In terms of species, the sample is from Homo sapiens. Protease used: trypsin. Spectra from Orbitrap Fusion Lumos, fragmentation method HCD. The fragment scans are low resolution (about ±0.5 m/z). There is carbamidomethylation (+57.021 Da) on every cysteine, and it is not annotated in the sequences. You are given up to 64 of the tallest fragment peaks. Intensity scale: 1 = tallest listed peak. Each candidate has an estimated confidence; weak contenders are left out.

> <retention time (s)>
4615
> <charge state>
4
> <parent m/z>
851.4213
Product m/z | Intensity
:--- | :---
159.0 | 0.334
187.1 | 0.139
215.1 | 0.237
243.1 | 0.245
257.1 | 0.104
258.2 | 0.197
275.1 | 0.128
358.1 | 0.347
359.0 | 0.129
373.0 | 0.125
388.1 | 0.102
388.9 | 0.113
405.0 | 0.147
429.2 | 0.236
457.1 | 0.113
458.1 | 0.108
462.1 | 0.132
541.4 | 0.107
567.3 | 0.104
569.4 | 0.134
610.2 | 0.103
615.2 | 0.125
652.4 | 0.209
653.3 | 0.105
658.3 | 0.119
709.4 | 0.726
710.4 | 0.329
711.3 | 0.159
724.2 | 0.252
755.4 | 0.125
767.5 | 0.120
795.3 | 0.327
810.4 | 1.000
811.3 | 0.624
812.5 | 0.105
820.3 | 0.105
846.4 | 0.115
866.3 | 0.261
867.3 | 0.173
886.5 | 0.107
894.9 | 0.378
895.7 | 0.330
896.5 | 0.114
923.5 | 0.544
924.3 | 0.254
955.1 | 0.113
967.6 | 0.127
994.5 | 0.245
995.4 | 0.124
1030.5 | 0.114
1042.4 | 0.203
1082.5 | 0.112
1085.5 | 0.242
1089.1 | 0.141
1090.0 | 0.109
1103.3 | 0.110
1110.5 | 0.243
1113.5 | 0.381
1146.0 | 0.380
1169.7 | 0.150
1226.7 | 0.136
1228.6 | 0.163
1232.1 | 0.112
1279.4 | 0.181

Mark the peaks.
159.0 → imm. W
215.1 → a2
243.1 → b2
257.1 → y2-H2O
275.1 → y2
358.1 → b3
429.2 → a4
457.1 → b4
652.4 → y5
653.3 → y5 13C
709.4 → y6
710.4 → y6 13C
810.4 → y7
811.3 → y7 13C
846.4 → y16 2+
894.9 → y17 2+
923.5 → y8
924.3 → y8 13C
994.5 → y9
995.4 → y9 13C
1042.4 → b9
1085.5 → a10
1089.1 → y20 2+
1113.5 → b10
1146.0 → y21 2+
1169.7 → b21 2+
1226.7 → b11

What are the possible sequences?
1) IEDVWGENVALTWTPPKDDGNAAITGYTIQK: 0.90

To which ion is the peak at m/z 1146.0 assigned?
For m/z 1146.0, the assignment is y21 2+: the last 21 residues (LTWTPPKDDGNAAITGYTIQK), charge 2+.

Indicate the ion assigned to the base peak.
Ion: y7. m/z: 810.4. Corresponds to the last 7 residues (TGYTIQK), charge 1+.